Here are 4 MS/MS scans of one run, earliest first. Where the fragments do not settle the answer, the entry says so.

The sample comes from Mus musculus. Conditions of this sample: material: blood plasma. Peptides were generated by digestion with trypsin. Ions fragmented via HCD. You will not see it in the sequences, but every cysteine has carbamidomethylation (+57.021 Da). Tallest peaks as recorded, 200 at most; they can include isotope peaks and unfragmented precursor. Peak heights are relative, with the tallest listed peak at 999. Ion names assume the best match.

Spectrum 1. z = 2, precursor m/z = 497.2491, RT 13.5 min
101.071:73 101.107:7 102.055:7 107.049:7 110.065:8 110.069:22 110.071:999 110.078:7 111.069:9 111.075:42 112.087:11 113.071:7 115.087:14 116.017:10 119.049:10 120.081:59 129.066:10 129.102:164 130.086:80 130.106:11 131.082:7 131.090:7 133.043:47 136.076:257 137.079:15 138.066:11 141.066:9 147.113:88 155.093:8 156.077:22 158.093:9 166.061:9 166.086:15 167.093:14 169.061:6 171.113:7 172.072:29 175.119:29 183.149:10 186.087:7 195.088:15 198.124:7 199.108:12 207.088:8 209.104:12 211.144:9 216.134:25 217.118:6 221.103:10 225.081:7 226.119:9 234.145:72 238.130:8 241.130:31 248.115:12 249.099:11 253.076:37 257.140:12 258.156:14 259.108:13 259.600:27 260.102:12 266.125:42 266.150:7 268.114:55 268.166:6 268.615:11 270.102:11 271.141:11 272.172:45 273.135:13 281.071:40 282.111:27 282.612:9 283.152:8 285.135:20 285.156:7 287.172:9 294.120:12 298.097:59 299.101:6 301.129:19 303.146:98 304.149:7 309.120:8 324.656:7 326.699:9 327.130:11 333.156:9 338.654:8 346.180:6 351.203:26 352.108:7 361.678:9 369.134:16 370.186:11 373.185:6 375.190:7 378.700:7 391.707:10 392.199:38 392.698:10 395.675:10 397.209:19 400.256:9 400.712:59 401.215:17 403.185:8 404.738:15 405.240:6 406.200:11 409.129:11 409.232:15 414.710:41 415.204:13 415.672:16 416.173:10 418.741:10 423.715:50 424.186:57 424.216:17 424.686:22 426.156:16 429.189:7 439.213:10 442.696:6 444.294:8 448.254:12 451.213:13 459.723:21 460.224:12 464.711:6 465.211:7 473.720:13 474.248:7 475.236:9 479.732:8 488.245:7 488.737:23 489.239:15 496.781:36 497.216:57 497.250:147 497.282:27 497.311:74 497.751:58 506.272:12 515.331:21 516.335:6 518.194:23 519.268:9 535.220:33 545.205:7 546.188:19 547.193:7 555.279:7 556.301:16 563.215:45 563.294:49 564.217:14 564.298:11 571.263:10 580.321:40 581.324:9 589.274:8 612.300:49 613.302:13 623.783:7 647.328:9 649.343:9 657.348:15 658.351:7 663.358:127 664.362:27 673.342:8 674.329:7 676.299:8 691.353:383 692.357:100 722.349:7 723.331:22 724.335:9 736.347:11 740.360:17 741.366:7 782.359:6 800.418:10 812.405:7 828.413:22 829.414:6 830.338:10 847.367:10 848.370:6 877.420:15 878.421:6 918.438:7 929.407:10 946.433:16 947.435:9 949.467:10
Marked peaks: 166.086 [y1 +F] | 303.146 [y2 +H] | 589.274 [y5 +TGQ] | 736.347 [y6 +F] | 258.156 [b2 +TR] | 506.272 [b4 +FT] | 563.294 [b5 +G] | 691.353 [b6 +Q] | 346.180 [b6 2+] | 828.413 [b7 +H] | 414.710 [b7 2+] | 285.135 [y2-H2O] | 571.263 [y5-H2O] | 241.130 [b2-NH3] | 673.342 [b6-H2O] | 674.329 [b6-NH3] | 406.200 [b7-NH3 2+] | 663.358 [a6] | 800.418 [a7] | 488.245 [precursor-H2O 2+] | 488.737 [precursor-NH3 2+] | 497.250 [precursor 2+] | 158.093 [int GQ-CO] | 186.087 [int GQ] | 238.130 [int QH-CO] | 266.125 [int QH] | 101.071 [Imm-Q] | 110.071 [Imm-H] | 112.087 [Imm-R-NH3] | 120.081 [Imm-F] | 111.075 [Imm-H 13C] | 304.149 [y2 13C] | 489.239 [precursor-NH3 2+ 13C] | 497.751 [precursor 2+ 13C] | 564.298 [b5 13C] | 664.362 [a6 13C] | 692.357 [b6 13C] | 829.414 [b7 13C]
Sequence: TRFTGQHF (90%)
Theoretical neutral mass: 992.4828 Da
Precursor mass error: +0.8 ppm
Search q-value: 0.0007
Organism: Mus musculus
Peptide ends: one end was not made by the enzyme

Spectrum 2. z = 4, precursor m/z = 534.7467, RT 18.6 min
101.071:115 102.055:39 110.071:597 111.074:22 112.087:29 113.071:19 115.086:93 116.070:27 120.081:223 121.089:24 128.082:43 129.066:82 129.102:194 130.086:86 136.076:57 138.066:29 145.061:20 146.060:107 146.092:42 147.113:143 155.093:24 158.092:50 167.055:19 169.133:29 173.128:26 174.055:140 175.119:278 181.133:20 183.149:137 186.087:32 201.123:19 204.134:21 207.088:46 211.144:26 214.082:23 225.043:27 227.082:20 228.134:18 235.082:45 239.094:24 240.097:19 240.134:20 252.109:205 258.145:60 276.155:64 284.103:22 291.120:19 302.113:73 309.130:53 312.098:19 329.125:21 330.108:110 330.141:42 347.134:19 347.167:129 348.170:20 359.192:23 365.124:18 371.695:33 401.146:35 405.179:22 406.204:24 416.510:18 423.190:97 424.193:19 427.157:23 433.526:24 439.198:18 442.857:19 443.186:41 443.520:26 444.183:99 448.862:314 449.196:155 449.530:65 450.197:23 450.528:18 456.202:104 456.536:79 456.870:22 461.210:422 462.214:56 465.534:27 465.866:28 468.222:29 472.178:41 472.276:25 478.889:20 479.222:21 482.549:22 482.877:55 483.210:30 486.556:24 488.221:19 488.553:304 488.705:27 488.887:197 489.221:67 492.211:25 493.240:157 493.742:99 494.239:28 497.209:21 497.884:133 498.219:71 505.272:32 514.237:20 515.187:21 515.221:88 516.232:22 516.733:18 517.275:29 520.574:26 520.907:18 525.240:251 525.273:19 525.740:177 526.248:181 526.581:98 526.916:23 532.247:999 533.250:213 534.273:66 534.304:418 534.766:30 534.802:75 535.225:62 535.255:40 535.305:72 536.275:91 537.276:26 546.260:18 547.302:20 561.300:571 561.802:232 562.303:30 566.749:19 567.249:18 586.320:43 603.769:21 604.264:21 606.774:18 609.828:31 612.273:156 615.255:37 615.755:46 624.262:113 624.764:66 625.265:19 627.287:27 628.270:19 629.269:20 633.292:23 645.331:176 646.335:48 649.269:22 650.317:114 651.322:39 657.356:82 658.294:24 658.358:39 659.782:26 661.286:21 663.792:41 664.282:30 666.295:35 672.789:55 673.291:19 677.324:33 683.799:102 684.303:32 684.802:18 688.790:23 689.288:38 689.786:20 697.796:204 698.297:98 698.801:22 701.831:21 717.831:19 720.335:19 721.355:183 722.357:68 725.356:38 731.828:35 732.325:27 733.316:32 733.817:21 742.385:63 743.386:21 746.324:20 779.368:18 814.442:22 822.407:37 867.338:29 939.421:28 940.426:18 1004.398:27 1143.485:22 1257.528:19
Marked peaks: 175.119 [y1 +R] | 347.167 [y3 +GD] | 461.210 [y4 +N] | 532.247 [y5 +A] | 645.331 [y6 +I] | 742.385 [y7 +P] | 371.695 [y7 2+] | 252.109 [b2 +HN] | 309.130 [b3 +G] | 649.269 [b6 +PEN] | 867.338 [b7 +W(diox)] | 1004.398 [b8 +H] | 566.749 [b9 2+ +K] | 624.262 [b10 2+ +D] | 416.510 [b10 3+] | 697.796 [b11 2+ +F] | 465.534 [b11 3+] | 746.324 [b12 2+ +P] | 497.884 [b12 3+] | 158.092 [y1-NH3] | 330.141 [y3-NH3] | 444.183 [y4-NH3] | 514.237 [y5-H2O] | 515.221 [y5-NH3] | 725.356 [y7-NH3] | 235.082 [b2-NH3] | 291.120 [b3-H2O] | 615.255 [b10-H2O 2+] | 615.755 [b10-NH3 2+] | 688.790 [b11-H2O 2+] | 689.288 [b11-NH3 2+] | 183.149 [int PI-CO] | 186.087 [int AN] | 211.144 [int PI] | 102.055 [Imm-E] | 110.071 [Imm-H] | 112.087 [Imm-R-NH3] | 120.081 [Imm-F] | 111.074 [Imm-H 13C] | 348.170 [y3 13C] | 462.214 [y4 13C] | 465.866 [b11 3+ 13C] | 498.219 [b12 3+ 13C] | 533.250 [y5 13C] | 567.249 [b9 2+ 13C] | 624.764 [b10 2+ 13C] | 625.265 [b10 2+ 13C2] | 646.335 [y6 13C] | 689.786 [b11-NH3 2+ 13C] | 698.297 [b11 2+ 13C] | 698.801 [b11 2+ 13C2] | 743.386 [y7 13C]
Sequence: HNGPENW(diox)HKDFPIANGDR (85%) / none of these (15%)
Theoretical neutral mass: 2134.9569 Da
Precursor mass error: +0.4 ppm
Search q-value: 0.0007

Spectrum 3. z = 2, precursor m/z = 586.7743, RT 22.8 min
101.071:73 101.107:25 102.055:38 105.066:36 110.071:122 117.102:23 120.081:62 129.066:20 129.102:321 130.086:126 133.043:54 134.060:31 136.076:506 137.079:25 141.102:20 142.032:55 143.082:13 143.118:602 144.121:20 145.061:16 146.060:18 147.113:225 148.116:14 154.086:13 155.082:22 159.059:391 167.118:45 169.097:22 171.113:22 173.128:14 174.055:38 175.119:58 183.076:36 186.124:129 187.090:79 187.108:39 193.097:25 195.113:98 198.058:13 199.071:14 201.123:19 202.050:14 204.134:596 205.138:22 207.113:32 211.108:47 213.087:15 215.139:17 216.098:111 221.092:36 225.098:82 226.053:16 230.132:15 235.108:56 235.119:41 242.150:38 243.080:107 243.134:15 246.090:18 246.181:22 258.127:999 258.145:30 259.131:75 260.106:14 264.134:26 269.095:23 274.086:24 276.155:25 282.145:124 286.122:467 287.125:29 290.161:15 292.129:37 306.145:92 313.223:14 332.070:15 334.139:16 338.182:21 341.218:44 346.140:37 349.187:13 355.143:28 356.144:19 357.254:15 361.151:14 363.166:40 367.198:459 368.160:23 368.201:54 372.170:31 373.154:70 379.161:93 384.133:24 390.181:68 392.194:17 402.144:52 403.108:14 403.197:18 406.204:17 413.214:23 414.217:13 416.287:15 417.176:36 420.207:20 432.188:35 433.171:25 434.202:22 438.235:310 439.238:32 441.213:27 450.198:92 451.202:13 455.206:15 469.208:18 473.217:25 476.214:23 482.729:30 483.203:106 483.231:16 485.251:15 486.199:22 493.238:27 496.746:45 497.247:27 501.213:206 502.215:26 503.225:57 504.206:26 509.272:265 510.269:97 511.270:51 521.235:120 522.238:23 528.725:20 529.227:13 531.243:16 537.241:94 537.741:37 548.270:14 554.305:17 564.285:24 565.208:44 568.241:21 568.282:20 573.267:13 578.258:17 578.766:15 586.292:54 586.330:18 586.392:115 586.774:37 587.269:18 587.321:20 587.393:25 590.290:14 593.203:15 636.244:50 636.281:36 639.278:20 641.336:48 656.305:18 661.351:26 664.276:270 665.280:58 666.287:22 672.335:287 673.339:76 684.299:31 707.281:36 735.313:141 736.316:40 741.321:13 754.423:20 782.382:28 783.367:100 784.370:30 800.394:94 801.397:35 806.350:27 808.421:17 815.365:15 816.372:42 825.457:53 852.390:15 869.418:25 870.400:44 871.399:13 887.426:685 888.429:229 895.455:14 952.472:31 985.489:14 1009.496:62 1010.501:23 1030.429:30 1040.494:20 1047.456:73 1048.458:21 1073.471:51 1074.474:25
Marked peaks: 147.113 [y1 +K] | 204.134 [y2 +G] | 367.198 [y3 +Y] | 438.235 [y4 +A] | 509.272 [y5 +A] | 672.335 [y6 +Y] | 800.394 [y7 +Q] | 887.426 [y8 +S] | 1047.456 [y9 +C] | 286.122 [b2 +(+26)-VC] | 373.154 [b3 +S] | 501.213 [b4 +Q] | 664.276 [b5 +Y] | 735.313 [b6 +A] | 806.350 [b7 +A] | 129.102 [y1-H2O] | 130.086 [y1-NH3] | 186.124 [y2-H2O] | 187.108 [y2-NH3] | 349.187 [y3-H2O] | 783.367 [y7-NH3] | 869.418 [y8-H2O] | 870.400 [y8-NH3] | 1030.429 [y9-NH3] | 355.143 [b3-H2O] | 483.203 [b4-H2O] | 258.127 [a2] | 473.217 [a4] | 636.281 [a5] | 578.258 [precursor-NH3 2+] | 586.774 [precursor 2+] | 143.082 [int AA] | 193.097 [int YG-CO] | 207.113 [int YA-CO] | 216.098 [int SQ] | 221.092 [int YG] | 235.108 [int YA] | 264.134 [int QY-CO] | 292.129 [int QY] | 306.145 [int YAA] | 361.151 [int SQY-H2O] | 363.166 [int QYA] | 379.161 [int SQY] | 434.202 [int QYAA] | 450.198 [int SQYA] | 469.208 [int YAAY] | 101.071 [Imm-Q] | 101.107 [Imm-K] | 133.043 [Imm-C(cam)] | 136.076 [Imm-Y] | 137.079 [Imm-Y 13C] | 148.116 [y1 13C] | 205.138 [y2 13C] | 259.131 [a2 13C] | 287.125 [b2 13C] | 368.201 [y3 13C] | 439.238 [y4 13C] | 451.202 [int SQYA 13C] | 502.215 [b4 13C] | 665.280 [b5 13C] | 666.287 [b5 13C2] | 673.339 [y6 13C] | 736.316 [b6 13C] | 784.370 [y7-NH3 13C] | 801.397 [y7 13C] | 871.399 [y8-NH3 13C] | 888.429 [y8 13C] | 1048.458 [y9 13C]
Sequence: (+26)-VCSQYAAYGK (90%)
Theoretical neutral mass: 1171.5332 Da
Precursor mass error: +0.7 ppm
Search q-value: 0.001
Organism: Mus musculus

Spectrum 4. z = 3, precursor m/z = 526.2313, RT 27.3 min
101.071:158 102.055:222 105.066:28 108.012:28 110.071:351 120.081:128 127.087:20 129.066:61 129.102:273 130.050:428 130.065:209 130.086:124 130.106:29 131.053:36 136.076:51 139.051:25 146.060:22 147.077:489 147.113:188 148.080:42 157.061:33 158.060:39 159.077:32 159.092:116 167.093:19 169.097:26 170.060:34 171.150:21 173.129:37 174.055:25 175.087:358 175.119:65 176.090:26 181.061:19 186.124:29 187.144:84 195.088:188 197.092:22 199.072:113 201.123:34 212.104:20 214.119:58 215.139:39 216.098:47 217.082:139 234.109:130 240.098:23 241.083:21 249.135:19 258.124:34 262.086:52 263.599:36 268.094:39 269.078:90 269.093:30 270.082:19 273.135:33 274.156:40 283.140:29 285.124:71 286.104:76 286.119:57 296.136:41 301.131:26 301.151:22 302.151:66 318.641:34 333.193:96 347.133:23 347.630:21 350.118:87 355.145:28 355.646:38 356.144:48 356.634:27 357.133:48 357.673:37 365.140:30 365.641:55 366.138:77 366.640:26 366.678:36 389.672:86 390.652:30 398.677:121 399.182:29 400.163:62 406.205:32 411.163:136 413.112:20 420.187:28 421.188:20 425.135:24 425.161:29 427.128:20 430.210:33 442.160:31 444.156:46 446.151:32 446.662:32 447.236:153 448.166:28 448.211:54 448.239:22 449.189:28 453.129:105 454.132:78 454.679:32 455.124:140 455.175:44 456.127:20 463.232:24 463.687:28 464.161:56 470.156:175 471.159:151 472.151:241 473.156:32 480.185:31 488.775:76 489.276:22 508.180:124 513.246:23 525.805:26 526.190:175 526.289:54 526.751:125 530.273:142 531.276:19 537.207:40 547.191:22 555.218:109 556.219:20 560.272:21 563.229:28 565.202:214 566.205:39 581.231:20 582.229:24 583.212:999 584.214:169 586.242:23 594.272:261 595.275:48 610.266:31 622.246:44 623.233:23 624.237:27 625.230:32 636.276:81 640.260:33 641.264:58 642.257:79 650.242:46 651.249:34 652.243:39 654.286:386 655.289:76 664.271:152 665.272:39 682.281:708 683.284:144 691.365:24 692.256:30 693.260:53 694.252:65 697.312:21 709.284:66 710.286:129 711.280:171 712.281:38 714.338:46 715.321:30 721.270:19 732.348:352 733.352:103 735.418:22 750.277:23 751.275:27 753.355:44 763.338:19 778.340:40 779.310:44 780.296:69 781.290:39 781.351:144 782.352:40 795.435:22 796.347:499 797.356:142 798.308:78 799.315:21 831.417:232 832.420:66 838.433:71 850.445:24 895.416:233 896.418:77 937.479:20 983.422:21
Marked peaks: 147.113 [y1 +K] | 333.193 [y2 +W] | 447.236 [y3 +N] | 796.347 [y5 +W(diox)M] | 398.677 [y5 2+] | 895.416 [y6 +V] | 448.211 [y6 2+] | 195.088 [b2 +HG] | 296.136 [b3 +T] | 411.163 [b4 +D] | 263.599 [b5 2+ +D] | 583.212 [b6 +G] | 682.281 [b7 +V] | 781.351 [b8 +V] | 129.102 [y1-H2O] | 130.086 [y1-NH3] | 430.210 [y3-NH3] | 508.180 [b5-H2O] | 565.202 [b6-H2O] | 664.271 [b7-H2O] | 763.338 [b8-H2O] | 167.093 [a2] | 555.218 [a6] | 654.286 [a7] | 753.355 [a8] | 449.189 [int VW(diox)M] | 464.161 [int W(diox)MN] | 563.229 [int VW(diox)MN] | 650.242 [int W(diox)MNW] | 110.071 [Imm-H] | 159.092 [Imm-W] | 399.182 [y5 2+ 13C] | 448.239 [y3 13C] | 556.219 [a6 13C] | 566.205 [b6-H2O 13C] | 584.214 [b6 13C] | 651.249 [int W(diox)MNW 13C] | 655.289 [a7 13C] | 665.272 [b7-H2O 13C] | 683.284 [b7 13C] | 782.352 [b8 13C] | 797.356 [y5 13C] | 896.418 [y6 13C]
Sequence: HGTDDGVVW(diox)MNWK (55%) / HGTDDGVVWM(diox)NWK (35%)
Positional isomers that this scan does not fully resolve.
Organism: Mus musculus